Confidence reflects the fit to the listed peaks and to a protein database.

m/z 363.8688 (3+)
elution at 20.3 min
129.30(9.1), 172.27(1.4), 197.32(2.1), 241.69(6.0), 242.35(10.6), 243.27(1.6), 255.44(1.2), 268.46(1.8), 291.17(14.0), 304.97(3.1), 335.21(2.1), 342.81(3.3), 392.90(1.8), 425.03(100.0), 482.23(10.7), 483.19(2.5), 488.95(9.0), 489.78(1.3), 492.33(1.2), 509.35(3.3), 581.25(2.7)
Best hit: LKPGIVM[+15.9949]C[+57.0215]R
Confidence: confident
Calculated monoisotopic mass: 1088.5835 Da | Precursor error: +1.0 ppm | Intensity explained: 87% | Protein match: Bacterioferritin BfrA (bfr, P9WPQ9) | Organism: Mycobacterium tuberculosis | Observed mass: 1088.585 Da
Annotation: {"y7^2": 425.03, "y4^2": 291.17, "y3": 482.23, "b2": 242.35, "y8^2": 488.95, "y3^2": 241.69, "b5": 509.35, "b6^2": 304.97, "y4": 581.25, "y3 13C": 483.19, "y2": 335.21}

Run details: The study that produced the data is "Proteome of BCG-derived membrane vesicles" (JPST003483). Species: Mycobacterium tuberculosis variant bovis BCG. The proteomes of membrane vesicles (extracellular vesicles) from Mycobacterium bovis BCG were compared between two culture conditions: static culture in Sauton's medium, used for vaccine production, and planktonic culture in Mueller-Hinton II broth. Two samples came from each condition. Vesicle proteins (10 µg) separated by 12% SDS-PAGE, Coomassie stained, 4 gel pieces per lane excised, reduced, alkylated, trypsin in-gel digested; nanoLC-MS/MS on Orbitrap Velos Pro with Advance UHPLC. Experimental condition: strain: BCG; material: membrane vesicles; extract: SDS-PAGE in-gel tryptic digest. Cleavage enzyme: trypsin. Instrument = LTQ Orbitrap Velos Pro. MS2 resolution: low (0.5 m/z tolerance).